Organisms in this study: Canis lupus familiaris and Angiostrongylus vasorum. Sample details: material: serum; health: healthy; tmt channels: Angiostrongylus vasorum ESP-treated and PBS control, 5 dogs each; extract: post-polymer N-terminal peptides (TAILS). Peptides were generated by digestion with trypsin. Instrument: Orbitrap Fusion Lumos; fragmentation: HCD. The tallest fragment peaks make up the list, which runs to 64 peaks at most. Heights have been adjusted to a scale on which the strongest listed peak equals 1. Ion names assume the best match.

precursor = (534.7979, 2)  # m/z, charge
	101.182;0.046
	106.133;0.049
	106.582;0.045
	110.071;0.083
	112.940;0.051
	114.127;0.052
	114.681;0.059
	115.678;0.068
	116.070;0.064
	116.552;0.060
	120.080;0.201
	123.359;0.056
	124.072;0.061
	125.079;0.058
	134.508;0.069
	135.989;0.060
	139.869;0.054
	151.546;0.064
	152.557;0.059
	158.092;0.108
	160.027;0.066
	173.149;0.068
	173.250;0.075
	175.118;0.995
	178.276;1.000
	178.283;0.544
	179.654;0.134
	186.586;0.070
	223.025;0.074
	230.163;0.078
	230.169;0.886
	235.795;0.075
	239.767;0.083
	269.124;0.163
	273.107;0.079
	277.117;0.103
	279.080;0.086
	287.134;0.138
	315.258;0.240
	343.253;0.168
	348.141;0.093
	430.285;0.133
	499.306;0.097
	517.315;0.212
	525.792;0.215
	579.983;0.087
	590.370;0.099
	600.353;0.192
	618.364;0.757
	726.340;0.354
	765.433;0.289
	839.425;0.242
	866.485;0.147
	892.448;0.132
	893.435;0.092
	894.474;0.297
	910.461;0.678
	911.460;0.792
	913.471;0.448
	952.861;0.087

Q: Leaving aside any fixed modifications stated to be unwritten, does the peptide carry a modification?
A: Yes. Mods: a TMT 6/10/11-plex tag on the N-terminus.

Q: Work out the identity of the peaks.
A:
ion	m/z
y1 +R	175.118
y6	726.340
b1 +(tmt)-I	343.253
b2 +S	430.285
b3 +S	517.315
b4 +T	618.364
b5 +F	765.433
b6 +E	894.474
y1-NH3	158.092
y2-NH3	287.134
b3-H2O	499.306
b4-H2O	600.353
a1	315.258
a4	590.370
a6	866.485
p-H2O 2+	525.792
imm(F)	120.080
whole tag	230.169

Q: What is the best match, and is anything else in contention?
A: (tmt)-ISSTFER (near certain)

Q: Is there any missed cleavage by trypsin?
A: None were missed.

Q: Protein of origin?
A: Apolipoprotein C-I (APOC1, P56595, Canis lupus), residues 30 to 36.